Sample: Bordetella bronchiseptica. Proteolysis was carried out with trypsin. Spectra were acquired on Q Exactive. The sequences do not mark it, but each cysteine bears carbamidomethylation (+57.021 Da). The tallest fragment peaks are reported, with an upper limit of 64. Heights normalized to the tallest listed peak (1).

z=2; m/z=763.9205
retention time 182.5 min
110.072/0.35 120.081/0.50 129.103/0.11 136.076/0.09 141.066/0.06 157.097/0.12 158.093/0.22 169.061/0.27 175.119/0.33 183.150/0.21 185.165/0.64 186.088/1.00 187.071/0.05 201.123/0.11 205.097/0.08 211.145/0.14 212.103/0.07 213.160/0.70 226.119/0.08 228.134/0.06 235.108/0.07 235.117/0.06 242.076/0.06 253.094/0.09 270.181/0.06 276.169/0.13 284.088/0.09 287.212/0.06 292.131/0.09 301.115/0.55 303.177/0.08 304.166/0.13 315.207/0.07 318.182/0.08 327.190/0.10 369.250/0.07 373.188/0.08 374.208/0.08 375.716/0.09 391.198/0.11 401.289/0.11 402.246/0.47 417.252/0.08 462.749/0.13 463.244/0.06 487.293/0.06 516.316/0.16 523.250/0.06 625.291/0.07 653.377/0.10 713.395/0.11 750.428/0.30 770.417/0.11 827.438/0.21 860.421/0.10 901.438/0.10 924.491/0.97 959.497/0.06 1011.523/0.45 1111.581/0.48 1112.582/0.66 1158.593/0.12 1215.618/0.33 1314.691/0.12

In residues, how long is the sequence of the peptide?
16 residues in total.

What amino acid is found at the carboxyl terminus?
R, that is, arginine.

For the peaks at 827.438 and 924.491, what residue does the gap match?
The spacing of 97.053 matches proline (P), whose residue mass is 97.053.

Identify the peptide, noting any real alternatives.
LVVGFSPGGPVDVGAR (0.99)

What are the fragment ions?
120.081 Imm-F
129.103 VG-CO internal
157.097 VG internal
158.093 y1-NH3
175.119 y1
185.165 a2
205.097 GF internal
212.103 PGG internal
213.160 b2
228.134 VGA internal
235.108 FS internal
292.131 GFS internal
303.177 y3
304.166 VGF internal
369.250 b4
391.198 VGFS internal
402.246 y4
462.749 y10^2+
516.316 b5
523.250 PGGPVD internal
713.395 y7
770.417 y8
827.438 y9
924.491 y10
1011.523 y11
1158.593 y12
1215.618 y13
1314.691 y14
Apparently also in the isolation window: NADIPIYLYGETR, 2+, precursor 762.89. Ions: b2 186.088, y2 276.169, b3 301.115, y5 625.291, y7 901.438, y9 1111.581